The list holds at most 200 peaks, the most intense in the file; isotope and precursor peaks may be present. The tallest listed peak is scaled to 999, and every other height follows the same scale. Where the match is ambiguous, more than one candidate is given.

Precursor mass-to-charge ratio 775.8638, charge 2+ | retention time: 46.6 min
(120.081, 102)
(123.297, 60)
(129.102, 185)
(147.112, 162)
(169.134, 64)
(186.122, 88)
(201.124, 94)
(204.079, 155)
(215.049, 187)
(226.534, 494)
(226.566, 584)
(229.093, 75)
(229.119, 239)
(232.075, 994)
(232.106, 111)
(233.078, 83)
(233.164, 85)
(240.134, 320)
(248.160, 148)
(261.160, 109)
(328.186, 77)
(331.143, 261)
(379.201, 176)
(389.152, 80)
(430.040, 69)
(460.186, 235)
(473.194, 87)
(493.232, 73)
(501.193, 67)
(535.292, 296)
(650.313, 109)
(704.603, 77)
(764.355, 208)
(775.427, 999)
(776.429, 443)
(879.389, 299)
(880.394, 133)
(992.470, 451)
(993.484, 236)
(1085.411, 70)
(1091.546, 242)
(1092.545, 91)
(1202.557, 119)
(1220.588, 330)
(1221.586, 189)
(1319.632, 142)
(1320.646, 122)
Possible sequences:
1) AC(cam)VEVIDNDGVMTK 99%
PTMs: carbamidomethylation on C2
Molecular formula: C63H107N17O24S2
Explained intensity: 52%
Bond coverage: 11 of 13
Protein match: Isocitrate dehydrogenase [NADP] (FOMPIDRAFT_1022528, S8EIW0)
Observed mass: 1549.713 Da
Peak identities: 129.102: y1-H2O | 147.112: y1 | 201.124: int(VE-CO) | 204.079: a2 | 229.119: int(VE) | 232.075: b2 | 233.078: b2 iso1 | 248.160: y2 | 328.186: int(VEV) | 331.143: b3 | 379.201: y3 | 389.152: int(C(cam)VE) | 460.186: b4 | 535.292: y5 | 650.313: y6 | 764.355: y7 | 879.389: y8 | 880.394: y8 iso1 | 992.470: y9 | 1091.546: y10 | 1092.545: y10 iso1 | 1220.588: y11 | 1221.586: y11 iso1

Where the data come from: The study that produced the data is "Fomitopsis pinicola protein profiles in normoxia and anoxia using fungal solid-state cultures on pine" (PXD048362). Source organism: Fomitopsis pinicola. The peptides result from digestion with trypsin. Instrument: Orbitrap Exploris 480.